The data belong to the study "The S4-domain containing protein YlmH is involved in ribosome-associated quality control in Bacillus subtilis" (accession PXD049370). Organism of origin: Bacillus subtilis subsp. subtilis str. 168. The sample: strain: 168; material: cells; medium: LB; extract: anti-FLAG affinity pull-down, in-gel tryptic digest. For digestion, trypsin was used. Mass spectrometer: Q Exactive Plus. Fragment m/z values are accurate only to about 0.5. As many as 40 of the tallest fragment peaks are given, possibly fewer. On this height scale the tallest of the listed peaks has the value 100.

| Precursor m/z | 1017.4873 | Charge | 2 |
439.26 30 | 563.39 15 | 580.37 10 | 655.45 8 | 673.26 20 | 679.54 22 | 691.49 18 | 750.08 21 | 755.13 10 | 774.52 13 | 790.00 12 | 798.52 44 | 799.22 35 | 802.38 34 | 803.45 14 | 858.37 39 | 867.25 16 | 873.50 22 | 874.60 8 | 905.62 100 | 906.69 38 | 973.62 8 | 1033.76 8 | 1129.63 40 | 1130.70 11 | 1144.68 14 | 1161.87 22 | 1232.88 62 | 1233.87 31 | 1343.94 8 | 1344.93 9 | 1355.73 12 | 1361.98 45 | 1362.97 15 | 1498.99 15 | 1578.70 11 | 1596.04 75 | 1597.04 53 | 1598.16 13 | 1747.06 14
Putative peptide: [Formyl]-GSEHPHEAQKPEVYELR - 90%
Modifications: formylation on the N-terminus
Error: -0.1 ppm
Explained intensity: 86%
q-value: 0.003
From protein: Large ribosomal subunit protein uL13 (rplM, P70974)
Location: 128-144
Species: Bacillus subtilis
Observed mass: 2032.960 Da
Peak annotations:
580.37  y4
679.54  y5
905.62  y7
1033.76  y8
1161.87  y9
1232.88  y10
1361.98  y11
1498.99  y12
750.08  y12²⁺
1596.04  y13
798.52  y13²⁺
867.25  y14²⁺
439.26  b4
673.26  b6
802.38  b7
873.50  b8
1129.63  b10
1355.73  b12
1747.06  b15
563.39  y4-NH3
1144.68  y9-NH3
1343.94  y11-H2O
1344.93  y11-NH3
655.45  b6-H2O
774.52  a7
973.62  a9
803.45  b7 M+1
874.60  b8 M+1
906.69  y7 M+1
1130.70  b10 M+1
1233.87  y10 M+1
1362.97  y11 M+1
1597.04  y13 M+1